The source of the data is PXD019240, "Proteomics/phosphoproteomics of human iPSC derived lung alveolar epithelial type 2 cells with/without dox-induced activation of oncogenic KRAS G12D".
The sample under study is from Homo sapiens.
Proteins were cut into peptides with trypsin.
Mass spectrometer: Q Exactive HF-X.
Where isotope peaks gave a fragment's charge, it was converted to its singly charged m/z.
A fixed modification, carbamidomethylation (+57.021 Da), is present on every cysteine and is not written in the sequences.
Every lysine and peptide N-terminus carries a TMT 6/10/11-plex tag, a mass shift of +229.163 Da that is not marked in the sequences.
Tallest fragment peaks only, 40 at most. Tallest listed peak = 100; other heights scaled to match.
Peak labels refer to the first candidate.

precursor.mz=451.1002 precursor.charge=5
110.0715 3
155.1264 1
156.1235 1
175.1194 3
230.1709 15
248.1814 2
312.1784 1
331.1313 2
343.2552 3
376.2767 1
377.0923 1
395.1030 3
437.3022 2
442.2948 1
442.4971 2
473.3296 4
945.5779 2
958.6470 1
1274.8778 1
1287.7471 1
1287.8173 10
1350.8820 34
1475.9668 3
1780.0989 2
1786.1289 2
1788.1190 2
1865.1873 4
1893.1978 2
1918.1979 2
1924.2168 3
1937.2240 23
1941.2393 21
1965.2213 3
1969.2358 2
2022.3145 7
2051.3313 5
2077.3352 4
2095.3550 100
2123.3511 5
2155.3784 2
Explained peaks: y1 +K (376.28), y2 +P (473.33), y5 +SKK (1274.88), whole tag (230.17)
Match: TSKTTSKKPK, highly likely, 90%
Formula: C87[13C]20H188N19[15N]5O26
Theoretical neutral mass: 2250.4649 Da
Error: -0.1 ppm
Intensity explained: 8%
Bonds covered: 3 of 9
From protein: DNA topoisomerase 2-beta (TOP2B, Q02880)
Position in protein: 1564-1573
Observed mass: 2250.465 Da
Order taken from the database: T1-T5, S6-K8